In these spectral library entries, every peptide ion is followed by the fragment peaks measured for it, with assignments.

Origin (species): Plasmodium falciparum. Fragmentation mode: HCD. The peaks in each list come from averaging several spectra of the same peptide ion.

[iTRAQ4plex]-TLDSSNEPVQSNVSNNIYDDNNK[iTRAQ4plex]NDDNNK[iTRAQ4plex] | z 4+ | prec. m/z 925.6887
m=101.071 h=88 <imm. Q> | m=102.055 h=105 <imm. E> | m=110.072 h=158 | m=129.103 h=98 | m=136.076 h=265 <imm. Y>
m=145.108 h=142 <intact tag> | m=169.134 h=177 <internal PV-CO> | m=175.120 h=125 | m=184.073 h=128 <internal SN-H2O> | m=197.129 h=126 <internal PV>
m=199.072 h=79 | m=200.140 h=81 <internal VQ-CO> | m=202.083 h=202 <internal SN> | m=212.068 h=113 | m=216.099 h=141 <internal QS>
m=226.083 h=87 <internal NE-H2O> | m=228.135 h=123 <internal VQ> | m=229.094 h=182 <internal NN> | m=230.078 h=121 <internal DN> | m=244.094 h=105 <internal NE>
m=259.152 h=142 | m=291.216 h=499 <y1> | m=325.188 h=176 <internal PVQ> | m=404.301 h=81 | m=405.260 h=159 <y2>
m=446.211 h=89 | m=474.269 h=301 <b3> | m=487.266 h=117 | m=502.315 h=93 | m=519.302 h=198 <y3>
m=561.303 h=100 <b4> | m=601.309 h=273 | m=634.327 h=128 <y4> | m=648.332 h=102 <b5> | m=682.348 h=139 <y9++>
m=714.395 h=82 | m=739.862 h=125 <y10++> | m=749.359 h=83 <y5> | m=762.380 h=270 <b6> | m=777.377 h=127
m=778.353 h=111 | m=797.376 h=78 <y11++> | m=811.337 h=91 | m=820.343 h=137 | m=828.535 h=117
m=863.410 h=179 <y6> | m=873.406 h=85 <b7-H2O> | m=876.417 h=198 | m=877.910 h=92 | m=878.906 h=283 <y12++>
m=891.422 h=1000 <b7> | m=916.438 h=123 | m=916.927 h=291 | m=935.451 h=109 <y13++> | m=1008.428 h=103
m=1049.498 h=98 <y15++> | m=1084.501 h=135 <y16-NH3++> | m=1087.545 h=153 <b9> | m=1092.509 h=88 | m=1093.006 h=334 <y16++>
m=1135.487 h=120 | m=1136.479 h=136 | m=1243.078 h=78 <y19++> | m=1363.617 h=97
Est. probability: 0.99

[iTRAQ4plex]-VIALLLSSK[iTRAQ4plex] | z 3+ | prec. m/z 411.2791
m=129.103 h=11 | m=136.076 h=190 | m=143.109 h=11 | m=145.110 h=317 <intact tag> | m=147.077 h=19
m=173.129 h=22 <internal LS-CO> | m=199.181 h=24 | m=201.124 h=14 <internal LS> | m=216.184 h=144 <a1> | m=228.184 h=34
m=244.179 h=311 <b1> | m=246.195 h=28 | m=291.216 h=340 <y1> | m=301.201 h=26 | m=329.268 h=30 <a2>
m=356.281 h=18 | m=357.263 h=257 <b2> | m=360.238 h=32 <y2-H2O> | m=378.248 h=325 <y2> | m=388.233 h=17
m=400.306 h=70 <a3> | m=417.260 h=14 | m=426.298 h=16 | m=427.298 h=18 <internal LLLS> | m=428.301 h=1000 <b3>
m=429.261 h=33 | m=438.285 h=16 <y7++> | m=447.270 h=40 <y3-H2O> | m=465.281 h=483 <y3> | m=475.266 h=34
m=513.391 h=63 <a4> | m=541.386 h=270 <b4> | m=560.355 h=22 <y4-H2O> | m=578.366 h=78 <y4> | m=654.470 h=19 <b5>
Est. probability: 0.99

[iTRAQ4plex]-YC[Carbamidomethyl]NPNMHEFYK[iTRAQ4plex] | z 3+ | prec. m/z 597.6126
m=110.071 h=124 <imm. H> | m=136.076 h=132 <imm. Y> | m=145.109 h=376 <intact tag> | m=163.119 h=86 | m=259.152 h=96
m=291.215 h=1000 <y1> | m=295.180 h=91 | m=362.252 h=352 | m=372.236 h=116 | m=392.263 h=112
m=402.247 h=154 | m=404.299 h=186 | m=405.258 h=82 | m=433.289 h=345 | m=454.278 h=364 <y2>
m=468.291 h=153 | m=471.304 h=107 | m=482.281 h=91 | m=488.270 h=83 | m=493.311 h=113
m=494.312 h=132 | m=518.342 h=143 | m=524.832 h=176 | m=545.367 h=96 | m=562.331 h=147
m=564.968 h=93 | m=572.323 h=91 | m=575.838 h=711 | m=576.349 h=503 | m=580.349 h=97
m=582.247 h=442 <b3> | m=582.651 h=94 | m=588.354 h=87 | m=588.824 h=362 | m=589.358 h=166
m=589.851 h=86 | m=591.302 h=130 | m=591.646 h=164 | m=591.938 h=92 <prec-NH3+++> | m=592.351 h=160
m=595.746 h=147 <b8++> | m=601.347 h=656 <y3> | m=606.394 h=95 | m=607.395 h=172 | m=638.813 h=90
m=644.376 h=118 | m=644.873 h=122 | m=653.378 h=133 | m=653.877 h=374 | m=663.379 h=400
m=703.342 h=105 | m=709.394 h=100 | m=712.378 h=109 <y4-H2O> | m=718.394 h=111 | m=721.483 h=143
m=730.389 h=353 <y4> | m=758.453 h=274 | m=768.921 h=169 | m=793.341 h=231 <b5> | m=820.557 h=94
m=823.975 h=92 | m=824.482 h=139 | m=867.453 h=100 <y5> | m=924.382 h=171 <b6>
Est. probability: 0.99

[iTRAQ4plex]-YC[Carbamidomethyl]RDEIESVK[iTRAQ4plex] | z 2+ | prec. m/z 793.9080
m=110.071 h=141 | m=145.109 h=173 <intact tag> | m=228.180 h=37 | m=291.213 h=866 <y1> | m=308.170 h=46 <b1>
m=319.138 h=31 | m=390.281 h=195 <y2> | m=459.300 h=34 <y3-H2O> | m=461.208 h=40 | m=468.202 h=45 <b2>
m=477.313 h=467 <y3> | m=555.753 h=60 <b7++> | m=582.279 h=53 | m=588.342 h=49 <y4-H2O> | m=590.262 h=65 <b8-H2O++>
m=599.266 h=156 <b8++> | m=606.354 h=148 <y4> | m=607.272 h=36 <b3-NH3> | m=624.301 h=92 <b3> | m=639.799 h=39 <b9-H2O++>
m=642.312 h=81 | m=719.440 h=116 <y5> | m=721.855 h=61 | m=722.304 h=75 <b4-NH3> | m=733.347 h=72
m=733.849 h=79 | m=739.328 h=243 <b4> | m=748.399 h=186 | m=763.888 h=107 | m=771.404 h=48
m=772.892 h=76 | m=776.389 h=45 | m=776.881 h=61 | m=778.899 h=53 | m=784.395 h=31
m=784.897 h=338 <prec-H2O++> | m=785.392 h=1000 <prec-NH3++> | m=830.472 h=71 <y6-H2O> | m=840.372 h=58 <a5> | m=848.480 h=177 <y6>
m=851.346 h=80 <b5-NH3> | m=868.368 h=193 <b5> | m=945.496 h=43 <y7-H2O> | m=963.508 h=107 <y7> | m=964.438 h=52
m=964.499 h=53 <y7 iso1> | m=981.457 h=70 <b6> | m=1082.500 h=107 <a7> | m=1093.473 h=64 <b7-NH3> | m=1110.495 h=329 <b7>
m=1162.485 h=52 | m=1169.530 h=65 <a8> | m=1179.513 h=60 <b8-H2O> | m=1180.505 h=65 <b8-NH3> | m=1197.527 h=184 <b8>
m=1262.611 h=32 <y9-NH3> | m=1266.577 h=34 | m=1268.600 h=294 <a9> | m=1296.594 h=200 <b9> | m=1314.606 h=273
m=1424.702 h=33 | m=1425.676 h=103 | m=1441.699 h=39 | m=1442.699 h=743
Est. probability: 0.99